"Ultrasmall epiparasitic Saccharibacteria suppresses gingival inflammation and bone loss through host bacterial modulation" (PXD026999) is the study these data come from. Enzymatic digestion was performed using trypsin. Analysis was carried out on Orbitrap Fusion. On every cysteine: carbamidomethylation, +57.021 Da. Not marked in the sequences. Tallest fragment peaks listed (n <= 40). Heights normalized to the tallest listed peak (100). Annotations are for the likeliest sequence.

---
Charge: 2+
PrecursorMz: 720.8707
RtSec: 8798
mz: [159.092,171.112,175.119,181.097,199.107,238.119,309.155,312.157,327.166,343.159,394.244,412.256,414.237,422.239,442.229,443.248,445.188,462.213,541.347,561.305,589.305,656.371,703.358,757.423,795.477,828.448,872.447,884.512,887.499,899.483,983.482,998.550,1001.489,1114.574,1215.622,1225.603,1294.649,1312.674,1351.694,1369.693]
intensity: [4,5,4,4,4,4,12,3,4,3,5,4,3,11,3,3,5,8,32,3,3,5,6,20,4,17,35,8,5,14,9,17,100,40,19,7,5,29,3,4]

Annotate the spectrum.
y1 175.119; y5 541.347; y6 656.371; y7 757.423; y8 872.447; y9 1001.489; y10 1114.574; y11 1215.622; y12 1312.674; y13 1369.693; b4 327.166; y9-H2O 983.482; y13-H2O 1351.694; b4-H2O 309.155; b5-H2O 422.239; internal-PT-CO 171.112; internal-PT-H2O 181.097; internal-PT 199.107

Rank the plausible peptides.
AGPTIEDTDGPLVR (0.99)

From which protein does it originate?
Peptidase (APY09_01070, A0A0V8RY68), residues 27 to 40 (shared; other genes: 1).